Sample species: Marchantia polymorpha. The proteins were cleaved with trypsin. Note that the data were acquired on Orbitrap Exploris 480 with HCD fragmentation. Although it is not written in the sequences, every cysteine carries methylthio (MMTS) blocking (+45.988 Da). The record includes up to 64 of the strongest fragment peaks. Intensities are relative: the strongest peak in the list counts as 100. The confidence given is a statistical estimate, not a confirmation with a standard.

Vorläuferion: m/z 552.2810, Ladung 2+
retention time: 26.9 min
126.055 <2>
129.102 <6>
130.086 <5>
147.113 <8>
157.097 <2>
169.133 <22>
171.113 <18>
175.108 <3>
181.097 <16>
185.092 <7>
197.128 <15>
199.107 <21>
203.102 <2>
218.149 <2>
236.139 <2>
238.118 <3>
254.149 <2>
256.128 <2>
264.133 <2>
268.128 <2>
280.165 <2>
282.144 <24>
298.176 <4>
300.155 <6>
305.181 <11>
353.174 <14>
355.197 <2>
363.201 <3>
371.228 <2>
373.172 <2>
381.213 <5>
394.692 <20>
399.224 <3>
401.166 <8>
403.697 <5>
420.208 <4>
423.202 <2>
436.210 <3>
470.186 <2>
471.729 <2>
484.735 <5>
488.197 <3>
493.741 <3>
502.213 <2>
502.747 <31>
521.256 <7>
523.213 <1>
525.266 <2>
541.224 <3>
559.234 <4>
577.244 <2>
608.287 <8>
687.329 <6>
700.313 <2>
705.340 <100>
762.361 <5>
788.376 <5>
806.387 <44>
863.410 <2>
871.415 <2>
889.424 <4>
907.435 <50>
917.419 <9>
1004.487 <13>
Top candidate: VPTTPSTDSAK, 0.99
PTMs: none | Formula: C46H78N12O19 | Monoisotopic mass: 1102.5506 Da | Error: -2.9 ppm | Intensity explained: 89% | Bond coverage: 10 of 10 | Observed mass: 1102.547 Da | Stretches of unproven order: none
Interpreted peaks:
mz,ion
147.113,y1
218.149,y2
305.181,y3
420.208,y4
521.256,y5
608.287,y6
705.340,y7
353.174,y7++
806.387,y8
403.697,y8++
907.435,y9
1004.487,y10
502.747,y10++
197.128,b2
298.176,b3
399.224,b4
129.102,y1-H2O
130.086,y1-NH3
687.329,y7-H2O
788.376,y8-H2O
394.692,y8-H2O++
889.424,y9-H2O
493.741,y10-H2O++
280.165,b3-H2O
381.213,b4-H2O
169.133,a2
371.228,a4
157.097,internal PS-CO
171.113,internal PT-CO
175.108,internal TT-CO
181.097,internal PT-H2O
185.092,internal PS
199.107,internal PT
203.102,internal TT
282.144,internal PTT-H2O
300.155,internal PTT
401.166,internal PSTD
488.197,internal PSTDS
559.234,internal PSTDSA